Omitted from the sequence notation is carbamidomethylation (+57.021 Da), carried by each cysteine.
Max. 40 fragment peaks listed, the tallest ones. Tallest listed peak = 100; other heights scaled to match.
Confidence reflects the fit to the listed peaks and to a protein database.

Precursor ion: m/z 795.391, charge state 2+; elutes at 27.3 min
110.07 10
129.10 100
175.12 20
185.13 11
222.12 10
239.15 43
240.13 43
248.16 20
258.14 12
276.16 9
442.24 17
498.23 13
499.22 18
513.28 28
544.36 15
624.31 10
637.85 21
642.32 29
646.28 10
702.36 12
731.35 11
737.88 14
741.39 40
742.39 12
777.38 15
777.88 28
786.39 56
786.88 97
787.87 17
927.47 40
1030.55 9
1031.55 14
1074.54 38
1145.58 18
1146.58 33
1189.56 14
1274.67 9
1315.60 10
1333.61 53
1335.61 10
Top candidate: QKGSDFWVEAGHTK
Confidence in the match: firm
Molecular formula: C71H104N20O22
Monoisotopic mass: 1588.7634 Da
Explained intensity: 71%
Backbone bonds with an ion: 10 of 13
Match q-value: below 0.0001
Taxon: Mus musculus
Residues the ladder does not order: G3-S4, G11-H12, T13-K14
Interpreted peaks:
immonium H: 110.07
y1-H2O+: 129.10
b2-H2O+: 239.15
b2-NH3+: 240.13
y2+: 248.16
y4+: 442.24
b5-H2O+: 498.23
b5-NH3+: 499.22
y5+: 513.28
y6-H2O+: 624.31
y6+: 642.32
b6-NH3+: 646.28
y13++: 731.35
y7+: 741.39
precursor-H2O++: 786.39
precursor-NH3++: 786.88
y8+: 927.47
y9+: 1074.54
y10+: 1189.56
y12-H2O+: 1315.60
y12+: 1333.61

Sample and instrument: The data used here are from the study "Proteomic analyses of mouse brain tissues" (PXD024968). The sample analysed here came from Mus musculus. Cleaved with trypsin. The fragmentation method was HCD, and the measurements were made on Q Exactive HF.